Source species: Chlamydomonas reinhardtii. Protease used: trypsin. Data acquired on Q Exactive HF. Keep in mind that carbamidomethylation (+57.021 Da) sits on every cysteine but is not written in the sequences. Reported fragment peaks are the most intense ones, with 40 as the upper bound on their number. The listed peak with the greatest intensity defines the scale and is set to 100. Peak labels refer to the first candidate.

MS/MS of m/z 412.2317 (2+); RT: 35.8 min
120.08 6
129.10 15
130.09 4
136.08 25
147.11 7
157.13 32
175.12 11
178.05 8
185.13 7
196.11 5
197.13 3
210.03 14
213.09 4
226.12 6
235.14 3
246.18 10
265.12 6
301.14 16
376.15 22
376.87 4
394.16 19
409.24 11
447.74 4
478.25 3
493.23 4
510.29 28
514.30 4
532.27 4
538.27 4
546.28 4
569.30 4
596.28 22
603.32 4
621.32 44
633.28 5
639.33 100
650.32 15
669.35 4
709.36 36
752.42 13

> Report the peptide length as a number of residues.
Length: 7 residues.

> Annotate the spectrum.
639.33 y5; 621.32 y5-H2O; 157.13 a2; 510.29 y4; 136.08 Imm-Y; 376.15 internal ETY-H2O; 394.16 internal ETY; 129.10 y1-H2O; 752.42 y6; 409.24 y3; 246.18 y2; 185.13 b2; 147.11 y1; 265.12 internal TY; 493.23 internal ETYV; 130.09 y1-NH3

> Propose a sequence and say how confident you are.
ALETYVK (confidence 99%)

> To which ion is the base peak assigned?
mz=639.33; ion=y5; description=the last 5 residues (ETYVK), charge 1+

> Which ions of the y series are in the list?
y1, y2, y3, y4, y5 and y6.

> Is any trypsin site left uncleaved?
No missed sites.

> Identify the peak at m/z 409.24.
The peak at m/z 409.24 comes from y3, that is, the last 3 residues (YVK), charge 1+.